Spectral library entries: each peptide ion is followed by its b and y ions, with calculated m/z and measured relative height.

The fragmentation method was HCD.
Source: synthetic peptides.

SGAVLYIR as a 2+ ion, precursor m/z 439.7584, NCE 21
145.061	17	b2
175.119	4	y1
216.098	43	b3
282.679	1	y4++
288.203	5	y2
315.166	22	b4
332.213	5	y5++
367.732	3	y6++
396.242	1	y7++
428.250	7	b5
451.266	42	y3
564.350	100	y4
591.314	2	b6
663.419	43	y5
704.398	1	b7
734.456	16	y6
791.477	6	y7

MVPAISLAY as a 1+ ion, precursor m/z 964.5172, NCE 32
182.081	10	y1
231.116	63	b2
253.118	40	y2
328.169	43	b3
366.202	7	y3
399.206	100	b4
453.234	10	y4
512.290	44	b5
566.318	7	y5
599.322	34	b6
712.406	9	b7
734.408	67	y7
783.443	9	b8

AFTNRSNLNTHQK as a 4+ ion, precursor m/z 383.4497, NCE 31
147.113	25	y1
206.619	8	y3++
219.113	35	b2
275.171	52	y2
314.164	4	y5++
370.706	9	y6++
404.546	5	y10+++
412.230	69	y3
438.229	53	y11+++
513.278	85	y4
549.294	12	y9++
606.316	80	y10++
627.321	100	y5
628.810	6	b11++
656.839	79	y11++
740.405	23	y6
941.480	5	y8

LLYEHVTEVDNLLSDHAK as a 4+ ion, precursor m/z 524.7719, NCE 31
147.113	12	y1
218.150	7	y2
227.175	27	b2
279.138	4	y5++
328.674	2	b5++
335.680	11	y6++
355.209	20	y3
392.222	4	y7++
449.243	2	y8++
470.236	10	y4
493.253	7	b8++
506.757	3	y9++
519.281	2	b4
526.602	2	y14+++
542.787	2	b9++
556.291	4	y10++
557.268	100	y5
600.301	7	b10++
623.971	7	y16+++
656.340	8	b5
657.322	8	b11++
661.665	5	y17+++
670.352	89	y6
713.864	2	b12++
720.870	3	y13++
755.409	5	b6
783.436	9	y7
789.400	7	y14++
856.456	2	b7
897.479	8	y8
935.453	2	y16++
985.499	11	b8
1012.506	7	y9
1084.567	4	b9
1199.594	10	b10
1313.637	8	b11